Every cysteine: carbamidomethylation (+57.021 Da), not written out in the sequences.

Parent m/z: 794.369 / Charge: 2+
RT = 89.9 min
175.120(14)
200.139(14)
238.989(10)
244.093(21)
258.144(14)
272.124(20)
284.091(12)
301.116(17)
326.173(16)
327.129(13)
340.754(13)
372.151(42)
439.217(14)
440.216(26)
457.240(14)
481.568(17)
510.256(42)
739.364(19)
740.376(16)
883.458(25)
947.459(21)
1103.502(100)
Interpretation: AGENISNYTQAYEK, probability 90%
Formula: C68H102N18O26
Calculated mass: 1586.7213 Da
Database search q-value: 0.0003
Organism: Pseudomonas aeruginosa
Order taken from the database: A1-N4, S6-Y8, T9-Q10, Y12-K14
What each peak is: 244.093: int EN; 258.144: y2-18; 301.116: int GEN; 372.151: b4; 439.217: y3; 510.256: y4; 739.364: y6; 1103.502: y9

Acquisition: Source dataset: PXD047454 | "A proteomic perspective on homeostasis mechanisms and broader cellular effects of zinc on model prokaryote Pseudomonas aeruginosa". Taxonomy: Pseudomonas aeruginosa PAO1. Sample details: material: cells; medium: M9 minimal medium; time: 16 h (mid-log phase). The peptides result from digestion with trypsin. Note that the instrument was Q Exactive.